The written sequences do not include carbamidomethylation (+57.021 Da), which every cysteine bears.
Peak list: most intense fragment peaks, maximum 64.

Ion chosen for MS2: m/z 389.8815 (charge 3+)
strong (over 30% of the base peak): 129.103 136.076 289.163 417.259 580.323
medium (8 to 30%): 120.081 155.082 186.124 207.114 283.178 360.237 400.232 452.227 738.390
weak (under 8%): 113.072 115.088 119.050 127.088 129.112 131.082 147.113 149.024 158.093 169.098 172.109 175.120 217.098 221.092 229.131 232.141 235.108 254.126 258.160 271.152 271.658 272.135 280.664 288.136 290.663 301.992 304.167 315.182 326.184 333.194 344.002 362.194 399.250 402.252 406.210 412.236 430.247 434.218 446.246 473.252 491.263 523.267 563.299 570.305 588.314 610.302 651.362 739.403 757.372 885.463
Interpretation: PGKFSAYGGRK
Posterior probability: 0.99
Close rivals: -
Modified residues: none
Molecular formula: C53H82N16O14
Error: +2.6 ppm
Share of listed intensity explained: 71%
Organism: Homo sapiens
Measured neutral mass: 1166.623 Da
Order not fixed by the main ion series: P1-G2, G9-R10
Fragment ions: y1 = 147.113, y3 = 360.237, y4 = 417.259, y5 = 580.323, y5 2+ = 290.663, y6 = 651.362, y6 2+ = 326.184, y7 = 738.390, y8 = 885.463, b2 = 155.082, b3 = 283.178, b4 = 430.247, b6 = 588.314, y1-H2O = 129.103, y3-NH3 2+ = 172.109, y4-H2O = 399.250, y4-NH3 = 400.232, y5-NH3 = 563.299, b4-H2O = 412.236, b4-NH3 2+ = 207.114, b6-H2O = 570.305, a2 = 127.088, a4 = 402.252, internal GK = 186.124, internal FS-H2O = 217.098, internal YG = 221.092, internal FS = 235.108, internal GGR = 271.152, internal GKF = 333.194, internal YGGR = 434.218, imm F = 120.081, imm Y = 136.076

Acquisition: Species: Homo sapiens. These are HCD spectra.